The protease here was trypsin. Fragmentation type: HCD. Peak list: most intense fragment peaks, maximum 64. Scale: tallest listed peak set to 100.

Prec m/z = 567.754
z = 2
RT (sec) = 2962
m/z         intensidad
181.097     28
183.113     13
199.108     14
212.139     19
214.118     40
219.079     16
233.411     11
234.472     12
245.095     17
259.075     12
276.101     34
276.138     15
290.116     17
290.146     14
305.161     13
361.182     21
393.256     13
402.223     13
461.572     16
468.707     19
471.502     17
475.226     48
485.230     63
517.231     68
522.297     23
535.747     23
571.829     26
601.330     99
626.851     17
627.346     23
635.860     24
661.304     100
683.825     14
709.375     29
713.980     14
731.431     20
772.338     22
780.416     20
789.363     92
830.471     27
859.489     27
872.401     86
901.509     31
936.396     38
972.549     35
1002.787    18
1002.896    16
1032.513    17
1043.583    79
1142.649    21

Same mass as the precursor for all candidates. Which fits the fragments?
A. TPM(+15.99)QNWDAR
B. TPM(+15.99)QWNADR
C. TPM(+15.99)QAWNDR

It is B, TPM(+15.99)QWNADR. The counts of b and y ions that match are 7 for A, 9 for B and 7 for C.

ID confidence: very high
Peak assignments:
- 181.097: b2-H2O
- 199.108: b2
- 290.146: y2
- 361.182: y3
- 468.707: y7++
- 475.226: y4
- 485.230: y8-CH4SO++
- 517.231: y8++
- 661.304: y5
- 772.338: y6-NH3
- 789.363: y6
- 872.401: y7-CH4SO
- 936.396: y7
Further peaks fit a co-eluting peptide: AAAAM(+15.99)QVAAATKPAQSAK/3 at m/z 567.97, with b3 214.118, y6 601.330, y8 830.471, y9 901.509, y10 972.549, y11 1043.583, y12 1142.649